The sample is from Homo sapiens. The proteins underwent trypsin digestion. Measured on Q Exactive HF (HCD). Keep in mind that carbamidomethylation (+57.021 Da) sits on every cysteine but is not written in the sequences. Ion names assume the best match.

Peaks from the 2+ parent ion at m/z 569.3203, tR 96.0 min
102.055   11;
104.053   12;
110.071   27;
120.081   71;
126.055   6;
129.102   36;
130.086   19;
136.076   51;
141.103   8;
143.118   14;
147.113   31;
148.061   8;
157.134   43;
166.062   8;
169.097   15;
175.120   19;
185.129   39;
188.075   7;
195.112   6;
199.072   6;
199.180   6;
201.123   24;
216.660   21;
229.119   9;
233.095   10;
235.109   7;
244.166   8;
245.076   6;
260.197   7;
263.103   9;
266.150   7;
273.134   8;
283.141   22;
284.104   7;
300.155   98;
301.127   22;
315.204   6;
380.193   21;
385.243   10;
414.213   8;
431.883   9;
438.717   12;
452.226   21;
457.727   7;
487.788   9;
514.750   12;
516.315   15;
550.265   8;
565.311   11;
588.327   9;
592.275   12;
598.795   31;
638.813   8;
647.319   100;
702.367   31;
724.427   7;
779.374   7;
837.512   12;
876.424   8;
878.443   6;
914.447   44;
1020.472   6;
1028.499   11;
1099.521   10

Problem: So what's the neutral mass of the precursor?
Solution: Neutral mass: 1136.626 Da; formula: (m/z − 1.00728) × 2.

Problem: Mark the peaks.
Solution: y1 +K (147.113), y2 +L (260.197), y6 (724.427), y7 +L (837.512), y8++ +H (487.788), b2 +YH (301.127), b3 +L (414.213), b7 (878.443), y1-H2O (129.102), y1-NH3 (130.086), a2 (273.134), imm. H (110.071), imm. Y (136.076)

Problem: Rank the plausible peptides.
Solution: YHLYSTILK
Conf.: 0.99
Likely co-fragmented peptide: IADLPPANPDHIGGYR (3+), giving y1 (175.120), b2 (185.129), b3 (300.155), y4 (452.226), y5 (565.311), y6 (702.367), y8 (914.447), y9 (1028.499)